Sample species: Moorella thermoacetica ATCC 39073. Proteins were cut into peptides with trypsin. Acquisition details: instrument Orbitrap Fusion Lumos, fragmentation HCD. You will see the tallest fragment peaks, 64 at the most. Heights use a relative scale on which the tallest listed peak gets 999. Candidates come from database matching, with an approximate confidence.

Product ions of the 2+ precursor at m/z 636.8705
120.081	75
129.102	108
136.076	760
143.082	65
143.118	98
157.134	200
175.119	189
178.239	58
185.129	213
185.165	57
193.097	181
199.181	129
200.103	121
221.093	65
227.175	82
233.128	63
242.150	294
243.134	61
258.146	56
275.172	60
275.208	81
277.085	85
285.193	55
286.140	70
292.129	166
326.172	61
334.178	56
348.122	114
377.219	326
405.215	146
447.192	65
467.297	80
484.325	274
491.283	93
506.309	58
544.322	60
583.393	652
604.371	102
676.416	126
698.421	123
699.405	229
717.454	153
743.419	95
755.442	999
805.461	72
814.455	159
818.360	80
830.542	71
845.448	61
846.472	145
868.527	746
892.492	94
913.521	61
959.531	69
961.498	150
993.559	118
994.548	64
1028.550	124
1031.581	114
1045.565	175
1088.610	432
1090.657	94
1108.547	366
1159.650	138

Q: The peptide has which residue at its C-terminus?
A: Arginine (R).

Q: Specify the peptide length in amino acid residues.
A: Residues: 12.

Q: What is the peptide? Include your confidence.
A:
* LAGYLGDVPLVR | 0.99

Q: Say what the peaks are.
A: imm Y (136.076) | a2 (157.134) | y1 (175.119) | b2 (185.129) | internal GY-CO (193.097) | internal GY (221.093) | b3 (242.150) | internal LGD (286.140) | internal AGY (292.129) | internal GYL (334.178) | a4 (377.219) | b4 (405.215) | y4-NH3 (467.297) | y4 (484.325) | y5 (583.393) | y6 (698.421) | y7 (755.442) | y8 (868.527) | y9 (1031.581) | y10 (1088.610) | y11 (1159.650)
Probably co-isolated: M(+15.99)EAVLEEPYILITDKK, charge 3, m/z 636.67; its peaks: y2 (275.208) | b2 (277.085) | b3 (348.122) | b4 (447.192) | y4 (491.283) | y5 (604.371) | y6 (717.454) | b7 (818.360) | y9 (1090.657)